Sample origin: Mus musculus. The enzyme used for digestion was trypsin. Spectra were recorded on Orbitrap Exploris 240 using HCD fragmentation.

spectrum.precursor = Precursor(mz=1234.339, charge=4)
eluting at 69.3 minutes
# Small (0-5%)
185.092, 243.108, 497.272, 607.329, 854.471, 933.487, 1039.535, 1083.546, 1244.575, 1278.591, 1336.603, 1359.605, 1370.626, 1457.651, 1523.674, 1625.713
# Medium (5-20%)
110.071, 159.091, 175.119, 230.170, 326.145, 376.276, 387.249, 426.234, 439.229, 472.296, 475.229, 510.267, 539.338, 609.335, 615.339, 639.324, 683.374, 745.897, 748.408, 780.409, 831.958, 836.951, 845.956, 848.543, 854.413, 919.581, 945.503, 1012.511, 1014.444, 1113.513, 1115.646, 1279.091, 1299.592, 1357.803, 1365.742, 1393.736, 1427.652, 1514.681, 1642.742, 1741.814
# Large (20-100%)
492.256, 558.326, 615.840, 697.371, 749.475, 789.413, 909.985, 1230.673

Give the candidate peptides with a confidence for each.
* [TMT6plex]-K[TMT6plex]GELNDDYPSLQAMGWDGTEVGSFHVQSGAWVC[Carbamidomethyl]SQFPGYR, probability 0.99

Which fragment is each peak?
* 110.071 = Imm-H
* 159.091 = Imm-W
* 175.119 = y(1)
* 185.092 = internal PS
* 230.170 = intact tag
* 387.249 = b(3)++
* 426.234 = internal PSLQ
* 475.229 = y(4)-NH3
* 492.256 = y(4)
* 497.272 = internal PSLQA
* 558.326 = b(6)++
* 607.329 = b(7)-NH3++
* 615.840 = b(7)++
* 639.324 = y(5)
* 697.371 = b(8)++
* 745.897 = b(9)++
* 780.409 = b(10)-H2O++
* 789.413 = b(10)++
* 836.951 = b(11)-H2O++
* 845.956 = b(11)++
* 854.413 = y(7)
* 909.985 = b(12)++
* 945.503 = b(13)++
* 1014.444 = y(8)
* 1039.535 = b(15)++
* 1113.513 = y(9)
* 1115.646 = b(6)
* 1230.673 = b(7)
* 1278.591 = y(23)++
* 1279.091 = y(23)++ 13C
* 1299.592 = y(10)
* 1365.742 = a(8)
* 1370.626 = y(11)
* 1393.736 = b(8)
* 1427.652 = y(12)
* 1457.651 = y(26)++
* 1514.681 = y(13)
* 1625.713 = y(14)-NH3
* 1642.742 = y(14)
* 1741.814 = y(15)